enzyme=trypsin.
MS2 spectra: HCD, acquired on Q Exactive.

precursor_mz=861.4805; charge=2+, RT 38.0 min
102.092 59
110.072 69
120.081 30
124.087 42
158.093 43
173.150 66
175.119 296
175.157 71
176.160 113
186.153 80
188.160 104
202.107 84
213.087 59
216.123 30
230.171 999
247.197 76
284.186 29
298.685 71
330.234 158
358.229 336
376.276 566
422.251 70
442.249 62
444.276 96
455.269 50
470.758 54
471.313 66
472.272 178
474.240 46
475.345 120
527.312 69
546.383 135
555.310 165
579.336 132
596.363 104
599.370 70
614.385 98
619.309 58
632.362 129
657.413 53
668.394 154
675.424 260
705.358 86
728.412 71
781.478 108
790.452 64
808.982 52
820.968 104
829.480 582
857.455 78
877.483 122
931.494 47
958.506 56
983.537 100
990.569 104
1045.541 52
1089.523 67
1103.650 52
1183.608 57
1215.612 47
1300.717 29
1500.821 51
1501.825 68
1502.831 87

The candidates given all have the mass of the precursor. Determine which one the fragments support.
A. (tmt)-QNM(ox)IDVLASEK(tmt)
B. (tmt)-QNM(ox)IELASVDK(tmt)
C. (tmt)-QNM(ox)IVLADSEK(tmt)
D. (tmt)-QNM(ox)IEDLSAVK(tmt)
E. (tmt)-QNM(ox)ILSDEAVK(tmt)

Which one? E, (tmt)-QNM(ox)ILSDEAVK(tmt). The b and y ions that match come to 6 for A, 7 for B, 6 for C, 8 for D and 11 for E.

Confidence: near certain, 99%
Fragment ions: 230.17 tag ion; 829.48 prec-CH4SO 2+; 376.28 y1; 358.23 b1; 675.42 y4; 472.27 b2; 555.31 b3-CH4SO; 330.23 a1; 668.39 b4-CH4SO; 546.38 y3; 877.48 y6; 475.35 y2; 781.48 b5-CH4SO; 990.57 y7; 983.54 b7-CH4SO; 444.28 a2; 790.45 y5; 619.31 b3; 657.41 y4-H2O; 1103.65 y8
Further peaks fit a co-eluting peptide: (tmt)-QLQEETSPDGIM(ox)TEALPPARR, charge 3, m/z 862.11; its peaks: 175.12 y1; 471.31 b2; 596.36 y5; 599.37 b3; 728.41 b4; 857.46 b5; 958.51 b6; 1045.54 b7